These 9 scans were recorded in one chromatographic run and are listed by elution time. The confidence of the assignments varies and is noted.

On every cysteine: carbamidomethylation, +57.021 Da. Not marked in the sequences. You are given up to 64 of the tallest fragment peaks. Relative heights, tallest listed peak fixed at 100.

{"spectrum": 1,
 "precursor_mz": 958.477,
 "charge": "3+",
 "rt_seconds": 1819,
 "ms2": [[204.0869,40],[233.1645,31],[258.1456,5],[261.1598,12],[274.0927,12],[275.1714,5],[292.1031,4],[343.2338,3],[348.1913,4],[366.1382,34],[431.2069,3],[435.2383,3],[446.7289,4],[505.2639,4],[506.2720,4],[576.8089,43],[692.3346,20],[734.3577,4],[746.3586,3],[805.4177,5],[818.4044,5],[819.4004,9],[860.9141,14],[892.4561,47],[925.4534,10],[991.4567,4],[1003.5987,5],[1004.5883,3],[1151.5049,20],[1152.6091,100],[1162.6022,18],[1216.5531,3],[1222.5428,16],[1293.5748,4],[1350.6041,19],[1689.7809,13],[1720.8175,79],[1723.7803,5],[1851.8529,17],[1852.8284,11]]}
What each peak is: no assignments
Proposed peptides: unknown

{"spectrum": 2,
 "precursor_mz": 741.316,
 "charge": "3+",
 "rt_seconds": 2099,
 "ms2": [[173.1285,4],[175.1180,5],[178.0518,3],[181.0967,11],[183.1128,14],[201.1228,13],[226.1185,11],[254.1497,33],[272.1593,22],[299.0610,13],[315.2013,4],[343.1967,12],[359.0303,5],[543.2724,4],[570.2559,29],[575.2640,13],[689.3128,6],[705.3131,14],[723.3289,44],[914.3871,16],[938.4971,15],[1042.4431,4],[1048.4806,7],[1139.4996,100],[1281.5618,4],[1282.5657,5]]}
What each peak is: no assignments
Proposed peptides: unknown

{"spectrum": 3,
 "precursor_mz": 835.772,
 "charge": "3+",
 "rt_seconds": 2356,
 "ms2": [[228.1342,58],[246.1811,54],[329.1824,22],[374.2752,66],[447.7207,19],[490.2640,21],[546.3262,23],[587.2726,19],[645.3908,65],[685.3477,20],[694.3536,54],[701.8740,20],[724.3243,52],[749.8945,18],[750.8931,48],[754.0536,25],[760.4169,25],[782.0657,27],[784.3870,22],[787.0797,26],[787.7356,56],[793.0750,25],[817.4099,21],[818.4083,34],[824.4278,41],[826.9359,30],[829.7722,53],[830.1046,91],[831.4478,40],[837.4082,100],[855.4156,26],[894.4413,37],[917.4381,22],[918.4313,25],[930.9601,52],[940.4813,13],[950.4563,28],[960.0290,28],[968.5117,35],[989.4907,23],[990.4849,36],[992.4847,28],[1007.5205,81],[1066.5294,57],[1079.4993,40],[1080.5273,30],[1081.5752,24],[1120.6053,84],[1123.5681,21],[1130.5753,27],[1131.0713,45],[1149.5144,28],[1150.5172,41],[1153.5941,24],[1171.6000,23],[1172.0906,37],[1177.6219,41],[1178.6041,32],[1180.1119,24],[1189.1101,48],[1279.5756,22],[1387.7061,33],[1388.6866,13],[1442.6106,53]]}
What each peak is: no assignments
Proposed peptides: unknown

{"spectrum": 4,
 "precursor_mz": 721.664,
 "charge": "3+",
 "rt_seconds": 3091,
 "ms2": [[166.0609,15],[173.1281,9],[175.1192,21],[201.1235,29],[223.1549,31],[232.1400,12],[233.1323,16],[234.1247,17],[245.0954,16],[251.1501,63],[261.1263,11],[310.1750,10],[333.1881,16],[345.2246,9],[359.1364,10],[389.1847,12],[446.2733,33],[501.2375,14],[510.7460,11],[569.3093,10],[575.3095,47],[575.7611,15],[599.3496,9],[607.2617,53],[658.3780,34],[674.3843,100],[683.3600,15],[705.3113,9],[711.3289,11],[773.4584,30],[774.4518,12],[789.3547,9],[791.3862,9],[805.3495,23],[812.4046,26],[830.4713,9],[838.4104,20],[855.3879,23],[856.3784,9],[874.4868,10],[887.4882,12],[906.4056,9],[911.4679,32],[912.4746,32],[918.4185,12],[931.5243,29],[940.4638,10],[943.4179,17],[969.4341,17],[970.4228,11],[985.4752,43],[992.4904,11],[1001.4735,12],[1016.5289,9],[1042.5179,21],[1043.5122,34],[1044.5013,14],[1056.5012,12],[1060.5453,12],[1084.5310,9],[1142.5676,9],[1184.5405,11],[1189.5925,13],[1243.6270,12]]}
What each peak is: no assignments
Proposed peptides: not identified

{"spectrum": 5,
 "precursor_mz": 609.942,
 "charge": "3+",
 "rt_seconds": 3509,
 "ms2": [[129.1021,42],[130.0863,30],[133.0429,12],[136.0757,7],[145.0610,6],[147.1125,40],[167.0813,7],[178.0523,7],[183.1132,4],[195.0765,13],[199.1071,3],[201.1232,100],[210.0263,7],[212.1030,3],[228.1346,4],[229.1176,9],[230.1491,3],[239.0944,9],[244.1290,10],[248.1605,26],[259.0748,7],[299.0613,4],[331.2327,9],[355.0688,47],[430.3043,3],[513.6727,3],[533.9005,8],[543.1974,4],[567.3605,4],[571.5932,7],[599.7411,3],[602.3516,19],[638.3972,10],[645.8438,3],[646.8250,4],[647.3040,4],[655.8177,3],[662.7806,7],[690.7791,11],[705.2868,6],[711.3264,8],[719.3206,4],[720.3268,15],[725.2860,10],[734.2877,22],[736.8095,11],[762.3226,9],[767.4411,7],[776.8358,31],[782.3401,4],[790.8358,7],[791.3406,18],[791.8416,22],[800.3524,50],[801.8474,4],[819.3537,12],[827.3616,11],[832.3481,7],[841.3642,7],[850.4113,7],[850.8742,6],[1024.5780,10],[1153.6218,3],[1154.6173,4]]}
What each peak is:
- 129.1021: y1-H2O
- 130.0863: y1-NH3
- 133.0429: imm C(cam)
- 145.0610: int(GS)
- 147.1125: y1
- 201.1232: a2
- 228.1346: int(QV)
- 229.1176: b2
- 230.1491: y2-H2O
- 248.1605: y2
- 533.9005: y14+++
- 602.3516: y6
- 647.3040: y12-NH3++
- 655.8177: y12++
- 711.3264: y13-H2O++
- 791.3406: y14-H2O++
- 791.8416: y14-NH3++
- 800.3524: y14++
Proposed peptides:
- DICEEQVNSLPGSITK, carrying a calcium ion in place of two protons (+37.947 Da) at an undetermined site - tentative

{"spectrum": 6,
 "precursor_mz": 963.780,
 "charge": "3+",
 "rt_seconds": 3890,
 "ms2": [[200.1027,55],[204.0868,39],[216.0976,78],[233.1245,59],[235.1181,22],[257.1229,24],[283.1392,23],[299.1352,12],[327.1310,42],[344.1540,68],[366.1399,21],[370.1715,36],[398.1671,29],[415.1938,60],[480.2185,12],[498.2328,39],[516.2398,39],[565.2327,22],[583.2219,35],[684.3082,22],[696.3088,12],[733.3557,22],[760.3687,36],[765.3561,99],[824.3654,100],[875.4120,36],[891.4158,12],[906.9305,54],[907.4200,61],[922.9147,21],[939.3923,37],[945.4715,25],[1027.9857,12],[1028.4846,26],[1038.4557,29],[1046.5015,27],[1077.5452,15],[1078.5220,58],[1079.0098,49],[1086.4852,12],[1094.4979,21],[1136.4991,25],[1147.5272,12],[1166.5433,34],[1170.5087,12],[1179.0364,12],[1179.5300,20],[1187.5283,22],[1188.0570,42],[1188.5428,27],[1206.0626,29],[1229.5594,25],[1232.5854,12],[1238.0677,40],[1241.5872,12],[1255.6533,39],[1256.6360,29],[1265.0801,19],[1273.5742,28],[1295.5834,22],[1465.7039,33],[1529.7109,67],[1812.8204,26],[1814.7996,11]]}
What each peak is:
- 200.1027: int(AQ)
- 216.0976: b3
- 235.1181: int(PH)
- 257.1229: int(GAQ)
- 327.1310: b4-NH3
- 344.1540: b4
- 398.1671: b5-NH3
- 415.1938: b5
- 498.2328: b6-H2O
- 516.2398: b6
- 583.2219: y4
- 696.3088: y5
- 733.3557: y13-CH4SO++
- 760.3687: y7-CH4SO
- 765.3561: y13++
- 824.3654: y7
- 906.9305: y15++
- 939.3923: y8
- 1027.9857: y17++
- 1028.4846: y17++ iso1
- 1038.4557: y9
- 1078.5220: y18++
- 1166.5433: y10
- 1179.0364: y19-NH3++
- 1179.5300: y19-NH3++ iso1
- 1187.5283: y19++
- 1206.0626: y20-CH4SO++
- 1229.5594: y20-NH3++
- 1238.0677: y20++
- 1241.5872: y21-CH4SO++
- 1265.0801: y21-NH3++
- 1273.5742: y21++
- 1295.5834: y11
- 1465.7039: y13-CH4SO
- 1529.7109: y13
- 1812.8204: y15
Proposed peptides:
- SGAQATW[+31.9898]TELPWPHEKVDGALCM[+15.9949]EK - tentative
- SGAQATWTELPW[+31.9898]PHEKVDGALCM[+15.9949]EK - speculative

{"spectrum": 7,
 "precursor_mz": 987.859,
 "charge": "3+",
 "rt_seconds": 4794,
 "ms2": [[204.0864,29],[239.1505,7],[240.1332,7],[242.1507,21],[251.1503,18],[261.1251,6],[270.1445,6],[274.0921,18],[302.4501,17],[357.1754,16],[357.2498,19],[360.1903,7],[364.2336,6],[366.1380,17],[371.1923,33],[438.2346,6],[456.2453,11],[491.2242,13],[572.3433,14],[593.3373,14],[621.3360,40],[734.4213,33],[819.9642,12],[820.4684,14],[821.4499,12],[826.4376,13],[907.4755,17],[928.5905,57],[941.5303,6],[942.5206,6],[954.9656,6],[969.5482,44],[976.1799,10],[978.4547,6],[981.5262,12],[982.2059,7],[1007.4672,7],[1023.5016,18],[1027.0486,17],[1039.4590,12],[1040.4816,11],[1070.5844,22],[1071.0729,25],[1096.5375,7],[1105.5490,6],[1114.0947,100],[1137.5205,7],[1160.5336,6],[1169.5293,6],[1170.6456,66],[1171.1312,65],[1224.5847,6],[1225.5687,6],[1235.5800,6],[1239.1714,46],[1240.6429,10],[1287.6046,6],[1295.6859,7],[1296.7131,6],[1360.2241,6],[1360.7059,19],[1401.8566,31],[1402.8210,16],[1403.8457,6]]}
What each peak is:
- 242.1507: b2
- 251.1503: int(LH)
- 364.2336: int(LHL)
- 371.1923: b3
- 593.3373: a5
- 621.3360: b5
- 734.4213: b6
- 819.9642: y14++
- 820.4684: y14++ iso1
- 821.4499: b7
- 969.5482: y17++
- 981.5262: precursor-H2O+++
- 1023.5016: b9
- 1027.0486: y18++
- 1070.5844: y19++
- 1114.0947: y20++
- 1170.6456: y21++
- 1239.1714: y22++
- 1295.6859: y23++
- 1360.2241: y24++
Proposed peptides:
- LQELHLSSN[+0.9840]GLESLSPEFLRPVPQLR as its M+1 isotope - good
Share of listed intensity explained: 48% | Bonds covered: 9 of 25 | Source protein: Leucine-rich alpha-2-glycoprotein (LRG1, P02750) | Residues whose order the peaks leave open: L1-Q2, G10-E12, S13-R26

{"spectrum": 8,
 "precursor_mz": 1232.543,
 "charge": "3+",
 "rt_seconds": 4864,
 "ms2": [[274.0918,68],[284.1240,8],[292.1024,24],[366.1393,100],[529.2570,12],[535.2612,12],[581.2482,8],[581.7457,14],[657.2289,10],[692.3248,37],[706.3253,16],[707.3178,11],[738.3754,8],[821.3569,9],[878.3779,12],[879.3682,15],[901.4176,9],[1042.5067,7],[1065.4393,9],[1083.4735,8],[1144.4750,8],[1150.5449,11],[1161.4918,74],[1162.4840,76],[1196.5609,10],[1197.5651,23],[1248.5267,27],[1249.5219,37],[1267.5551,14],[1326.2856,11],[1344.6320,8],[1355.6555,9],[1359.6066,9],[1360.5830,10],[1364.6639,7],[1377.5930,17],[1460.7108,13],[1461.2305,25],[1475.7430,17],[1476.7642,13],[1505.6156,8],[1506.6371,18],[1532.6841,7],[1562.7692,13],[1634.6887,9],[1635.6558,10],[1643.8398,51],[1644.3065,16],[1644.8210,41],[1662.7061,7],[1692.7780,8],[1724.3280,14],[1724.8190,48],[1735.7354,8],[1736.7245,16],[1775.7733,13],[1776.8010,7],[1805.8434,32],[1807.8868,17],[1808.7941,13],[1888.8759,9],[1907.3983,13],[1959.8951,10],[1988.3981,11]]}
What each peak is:
- 284.1240: int(PGE)
- 529.2570: b5
- 535.2612: y4
- 581.2482: y11++
- 581.7457: y11++ iso1
- 692.3248: b6
- 706.3253: y6
- 821.3569: y7
- 878.3779: y8
- 1144.4750: y11-NH3
- 1161.4918: y11
- 1248.5267: y12
- 1249.5219: b11-H2O
- 1267.5551: b11
- 1360.5830: y24++
- 1505.6156: y14
- 1634.6887: y15
- 1662.7061: b14
- 1735.7354: y16
- 1736.7245: y16 iso1
- 1775.7733: b15
- 1888.8759: b16
- 1959.8951: b17
Proposed peptides:
- ADDKVYPGEQ[+0.9840]YTYMLLATEEQSPGEGDGNCVTR as its M+1 isotope - good
Share of listed intensity explained: 31% | Bonds covered: 16 of 32 | Source protein: Ceruloplasmin (CP, P00450) | Residues whose order the peaks leave open: A1-V5, P7-E9, Q10-Y11, T12-M14, E20-Q21, P23-E25, G28-N29, C30-R33

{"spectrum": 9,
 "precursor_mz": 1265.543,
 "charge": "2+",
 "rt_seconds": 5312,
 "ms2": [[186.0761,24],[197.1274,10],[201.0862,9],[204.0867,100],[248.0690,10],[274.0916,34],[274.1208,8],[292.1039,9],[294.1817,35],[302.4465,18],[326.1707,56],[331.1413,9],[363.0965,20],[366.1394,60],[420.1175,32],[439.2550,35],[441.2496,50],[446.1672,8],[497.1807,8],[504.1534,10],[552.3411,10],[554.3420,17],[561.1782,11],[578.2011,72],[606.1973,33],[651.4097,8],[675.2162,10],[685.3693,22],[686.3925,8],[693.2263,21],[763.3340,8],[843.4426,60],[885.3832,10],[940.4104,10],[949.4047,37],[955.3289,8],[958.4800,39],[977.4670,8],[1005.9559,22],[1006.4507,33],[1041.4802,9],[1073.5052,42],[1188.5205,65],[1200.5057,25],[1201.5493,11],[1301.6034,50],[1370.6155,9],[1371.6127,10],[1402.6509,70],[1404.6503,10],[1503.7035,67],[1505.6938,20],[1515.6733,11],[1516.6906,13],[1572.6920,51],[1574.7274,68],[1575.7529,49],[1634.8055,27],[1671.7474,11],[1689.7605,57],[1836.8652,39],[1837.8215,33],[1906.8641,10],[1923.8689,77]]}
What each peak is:
- 248.0690: b2
- 274.1208: int(WS)
- 294.1817: y2
- 331.1413: int(GWS)
- 363.0965: b3
- 420.1175: b4
- 441.2496: y3
- 446.1672: int(SDGW)
- 554.3420: y4
- 578.2011: a5
- 606.1973: b5
- 675.2162: b6-H2O
- 685.3693: y5
- 693.2263: b6
- 843.4426: y7
- 955.3289: b8
- 958.4800: y8
- 1073.5052: y9
- 1188.5205: y10
- 1301.6034: y11
- 1402.6509: y12
- 1503.7035: y13
- 1574.7274: y14
- 1671.7474: y15-H2O
- 1689.7605: y15
- 1836.8652: y16
- 1906.8641: y17-NH3
- 1923.8689: y17
Proposed peptides:
- CSDGWSFDATTLDDN[+0.9840]GTMLFFK as its M+1 isotope - good
Share of listed intensity explained: 55% | Bonds covered: 18 of 21 | Source protein: Hemopexin (HPX, P02790) | Residues whose order the peaks leave open: C1-S2, G16-T17, F21-K22

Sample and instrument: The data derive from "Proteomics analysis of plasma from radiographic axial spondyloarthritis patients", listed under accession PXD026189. Sample organism: Homo sapiens. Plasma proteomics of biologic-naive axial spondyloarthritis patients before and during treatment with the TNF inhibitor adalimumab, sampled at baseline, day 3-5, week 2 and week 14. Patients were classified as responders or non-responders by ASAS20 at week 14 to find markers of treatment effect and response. Plasma depleted of six abundant proteins (Hu6 affinity cartridge), short SDS-PAGE migration, single band excised, trypsin digestion, label-free LC-MS/MS on Q Exactive HF. Sample conditions: material: depleted plasma; time: baseline; treatment: none (pre-treatment); clinical group: axial spondyloarthritis, responder. Cleaved with trypsin. Analysis was carried out on Q Exactive HF.